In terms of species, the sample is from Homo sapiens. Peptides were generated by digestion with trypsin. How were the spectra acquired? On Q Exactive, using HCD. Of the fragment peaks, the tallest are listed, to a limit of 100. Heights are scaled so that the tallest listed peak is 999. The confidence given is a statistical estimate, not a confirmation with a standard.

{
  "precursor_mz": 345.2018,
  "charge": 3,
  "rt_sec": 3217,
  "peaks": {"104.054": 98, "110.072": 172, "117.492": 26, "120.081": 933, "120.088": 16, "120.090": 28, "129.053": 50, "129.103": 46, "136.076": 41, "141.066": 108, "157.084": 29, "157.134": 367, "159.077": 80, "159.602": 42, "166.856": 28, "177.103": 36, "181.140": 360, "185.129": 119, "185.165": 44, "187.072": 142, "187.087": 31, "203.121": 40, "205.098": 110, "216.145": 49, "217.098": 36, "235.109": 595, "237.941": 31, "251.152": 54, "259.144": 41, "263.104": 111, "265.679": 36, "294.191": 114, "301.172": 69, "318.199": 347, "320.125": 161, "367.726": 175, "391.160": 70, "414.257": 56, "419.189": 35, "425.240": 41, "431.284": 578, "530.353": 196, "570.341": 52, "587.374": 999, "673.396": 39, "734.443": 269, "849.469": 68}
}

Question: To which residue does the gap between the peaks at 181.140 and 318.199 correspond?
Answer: They sit 137.059 apart, and that matches histidine (H) (residue mass 137.059).

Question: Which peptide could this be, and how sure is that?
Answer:
#1 LADFGVLHR[Label:13C(6)], probability 99%

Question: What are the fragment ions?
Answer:
110.07 imm(H)
120.08 imm(F)
157.13 a2
159.08 internal AD-CO
159.60 y2²⁺
177.10 internal FG-CO
181.14 y1
185.13 b2
187.07 internal AD
205.10 internal FG
216.15 y3²⁺
235.11 internal DF-CO
251.15 internal LH
263.10 internal DF
265.68 y4²⁺
294.19 y5²⁺
301.17 y2-NH3
318.20 y2
320.13 internal DFG
367.73 y6²⁺
391.16 internal ADFG
414.26 y3-NH3
425.24 y7²⁺
431.28 y3
530.35 y4
587.37 y5
734.44 y6
849.47 y7

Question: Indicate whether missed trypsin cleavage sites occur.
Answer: No missed cleavages.

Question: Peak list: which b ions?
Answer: b2.

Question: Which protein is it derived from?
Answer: Threonine--tRNA ligase 1, cytoplasmic (TARS1, P26639), residues 434 to 442.